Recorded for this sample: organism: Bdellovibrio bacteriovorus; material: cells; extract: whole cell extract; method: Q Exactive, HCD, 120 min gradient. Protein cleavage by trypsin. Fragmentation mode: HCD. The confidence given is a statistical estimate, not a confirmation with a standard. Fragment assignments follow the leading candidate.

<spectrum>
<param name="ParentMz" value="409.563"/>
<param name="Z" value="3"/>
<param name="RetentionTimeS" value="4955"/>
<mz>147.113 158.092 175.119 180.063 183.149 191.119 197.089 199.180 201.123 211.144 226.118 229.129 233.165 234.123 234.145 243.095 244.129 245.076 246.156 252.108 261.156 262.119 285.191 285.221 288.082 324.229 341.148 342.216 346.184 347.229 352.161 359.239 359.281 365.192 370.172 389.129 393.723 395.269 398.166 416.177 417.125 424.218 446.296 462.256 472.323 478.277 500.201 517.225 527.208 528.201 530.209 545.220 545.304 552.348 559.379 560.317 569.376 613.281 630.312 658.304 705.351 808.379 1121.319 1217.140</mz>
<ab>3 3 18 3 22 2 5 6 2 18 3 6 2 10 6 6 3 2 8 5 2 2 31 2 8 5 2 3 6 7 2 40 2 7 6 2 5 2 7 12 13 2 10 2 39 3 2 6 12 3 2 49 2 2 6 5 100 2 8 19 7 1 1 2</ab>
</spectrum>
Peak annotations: 175.119 is y1 +R, 246.156 is y2 +A, 359.239 is y3 +I, 472.323 is y4 +L, 569.376 is y5 +P, 285.191 is y5²⁺, 244.129 is b2 +KN[+0.9840], 416.177 is b4 +GD, 545.220 is b5 +E, 658.304 is b6 +I, 158.092 is y1-NH3, 229.129 is y2-NH3, 342.216 is y3-NH3, 552.348 is y5-NH3, 226.118 is b2-H2O, 398.166 is b4-H2O, 527.208 is b5-H2O, 517.225 is a5, 630.312 is a6, 183.149 is internal IP-CO, 211.144 is internal IP, 245.076 is internal DE, 288.082 is internal N[+0.9840]GD, 324.229 is internal IPL, 417.125 is internal N[+0.9840]GDE
Peptide candidates:
1. KN[+0.9840]GDEIPLIAR: 98%
Modifications: deamidation on N2
Formula: C53H91N15O18
Calculated mass: 1225.6667 Da
Explained intensity: 75%
Cleavages seen: 8 of 10
Species: Bdellovibrio bacteriovorus
Neutral mass: 1225.667 Da
Order not fixed by the main ion series: K1-N2, G3-D4